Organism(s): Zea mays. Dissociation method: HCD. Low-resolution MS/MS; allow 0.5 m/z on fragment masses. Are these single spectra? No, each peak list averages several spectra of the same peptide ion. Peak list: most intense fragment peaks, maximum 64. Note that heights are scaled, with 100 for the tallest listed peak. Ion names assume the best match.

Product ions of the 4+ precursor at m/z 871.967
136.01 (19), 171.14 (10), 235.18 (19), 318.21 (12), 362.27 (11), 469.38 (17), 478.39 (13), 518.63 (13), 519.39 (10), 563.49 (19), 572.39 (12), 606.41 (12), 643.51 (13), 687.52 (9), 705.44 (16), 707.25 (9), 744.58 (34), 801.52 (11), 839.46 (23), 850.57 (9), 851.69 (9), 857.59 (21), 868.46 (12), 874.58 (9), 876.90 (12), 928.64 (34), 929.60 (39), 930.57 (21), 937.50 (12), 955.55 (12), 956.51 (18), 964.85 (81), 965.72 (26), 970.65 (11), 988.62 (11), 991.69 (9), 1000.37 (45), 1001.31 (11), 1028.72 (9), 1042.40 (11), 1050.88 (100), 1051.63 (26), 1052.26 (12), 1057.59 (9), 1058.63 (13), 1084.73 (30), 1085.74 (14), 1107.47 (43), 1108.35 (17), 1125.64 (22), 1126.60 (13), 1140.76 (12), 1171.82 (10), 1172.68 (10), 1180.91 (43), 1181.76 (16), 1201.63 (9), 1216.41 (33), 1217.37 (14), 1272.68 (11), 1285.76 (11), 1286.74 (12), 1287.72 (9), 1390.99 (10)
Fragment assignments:
136.01: immonium Y
235.18: b2+
478.39: b9++
563.49: b11++
572.39: y5+
606.41: b6+
643.51: y6+
705.44: b7+
744.58: y7+
851.69: y15++
857.59: y8+
868.46: b8+
937.50: b9-H2O+
955.55: b9+
964.85: y17++
970.65: y9+
1000.37: y18++
1050.88: y19++
1084.73: y10+
1085.74: y10+ iso1
1107.47: y20++
1125.64: b11+
1126.60: b11+ iso1
1171.82: y21-H2O++
1180.91: y21++
1216.41: y22++
1272.68: b12+
1390.99: y25++
Candidate: PHDGQAVYSVAFLTAPERPNHINLITAGLLNR
Match probability: 99%
Close rivals: nothing close
Mods: none
Molecular formula: C156H246N46O45
Theoretical neutral mass: 3483.8375 Da
Explained intensity: 57%